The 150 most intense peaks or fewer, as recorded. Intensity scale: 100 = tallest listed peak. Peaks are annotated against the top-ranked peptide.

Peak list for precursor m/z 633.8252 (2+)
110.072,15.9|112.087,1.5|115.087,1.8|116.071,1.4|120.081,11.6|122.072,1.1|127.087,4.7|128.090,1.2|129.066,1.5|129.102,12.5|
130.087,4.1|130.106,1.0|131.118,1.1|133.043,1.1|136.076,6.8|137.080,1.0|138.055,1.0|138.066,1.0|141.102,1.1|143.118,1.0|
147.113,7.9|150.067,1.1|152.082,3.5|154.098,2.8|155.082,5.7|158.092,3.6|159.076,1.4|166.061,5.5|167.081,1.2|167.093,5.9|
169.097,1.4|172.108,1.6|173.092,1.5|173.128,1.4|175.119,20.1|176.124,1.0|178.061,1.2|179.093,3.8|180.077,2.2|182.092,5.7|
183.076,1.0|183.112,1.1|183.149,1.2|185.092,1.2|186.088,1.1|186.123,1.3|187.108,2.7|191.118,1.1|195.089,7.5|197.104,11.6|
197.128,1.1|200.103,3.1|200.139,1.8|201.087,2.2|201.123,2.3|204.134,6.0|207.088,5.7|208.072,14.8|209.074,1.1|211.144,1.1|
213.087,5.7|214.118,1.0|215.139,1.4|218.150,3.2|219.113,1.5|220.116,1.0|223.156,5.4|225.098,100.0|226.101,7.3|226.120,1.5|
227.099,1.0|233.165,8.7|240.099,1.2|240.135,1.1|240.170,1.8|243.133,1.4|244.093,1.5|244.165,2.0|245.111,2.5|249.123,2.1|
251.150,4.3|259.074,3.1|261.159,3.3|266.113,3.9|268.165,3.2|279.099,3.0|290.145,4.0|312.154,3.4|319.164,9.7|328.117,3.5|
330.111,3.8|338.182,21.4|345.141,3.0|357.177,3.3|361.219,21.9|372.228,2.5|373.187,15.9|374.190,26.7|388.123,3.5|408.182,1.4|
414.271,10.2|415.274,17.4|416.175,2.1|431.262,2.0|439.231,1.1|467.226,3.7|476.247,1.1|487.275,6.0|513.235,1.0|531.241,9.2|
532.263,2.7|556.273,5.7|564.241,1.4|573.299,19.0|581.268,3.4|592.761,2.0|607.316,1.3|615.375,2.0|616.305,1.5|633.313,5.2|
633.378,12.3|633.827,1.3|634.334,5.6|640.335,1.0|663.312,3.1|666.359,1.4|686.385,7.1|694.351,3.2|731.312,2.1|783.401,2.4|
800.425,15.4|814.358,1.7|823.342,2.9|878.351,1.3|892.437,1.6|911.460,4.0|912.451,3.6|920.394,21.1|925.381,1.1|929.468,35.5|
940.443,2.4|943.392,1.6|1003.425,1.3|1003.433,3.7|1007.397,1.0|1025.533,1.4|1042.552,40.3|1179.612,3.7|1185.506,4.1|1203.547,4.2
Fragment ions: 175.119: y1 +R; 361.219: y3 +VS; 476.247: y4 +D; 573.299: y5 +P; 686.385: y6 +L; 800.425: y7 +N; 929.468: y8 +E; 1042.552: y9 +I; 1179.612: y10 +H; 225.098: b2 +SH; 338.182: b3 +I; 467.226: b4 +E; 581.268: b5 +N; 694.351: b6 +L; 158.092: y1-17; 556.273: y5-17; 783.401: y7-17; 911.460: y8-18; 912.451: y8-17; 1025.533: y9-17; 207.088: b2-18; 564.241: b5-17; 197.104: a2; 439.231: a4; 666.359: a6; 633.827: precursor^2; 169.097: int VS-18; 183.149: int LP-28; 185.092: int PD-28; 187.108: int VS; 211.144: int LP; 213.087: int PD; 215.139: int IE-28; 223.156: int HI-28; 243.133: int IE; 244.093: int EN; 251.150: int HI; 312.154: int PDV; 357.177: int IEN; 110.072: imm(H); 112.087: imm(R-17); 176.124: y1 isotope; 226.101: b2 isotope
Sequences that fit:
- SHIENLPDVSR, probability 99%
PTMs: none
Elemental formula: C53H87N17O19
Monoisotopic mass: 1265.6364 Da
Mass error: -0.4 ppm
Matched intensity: 49%
Bonds covered: 9 of 10
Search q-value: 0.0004

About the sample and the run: Species listed for the study: Spodoptera frugiperda and Trichoplusia ni. Digestion was done with trypsin. The peak lists were processed by MaxQuant, which moves fragments of known charge to their 1+ m/z.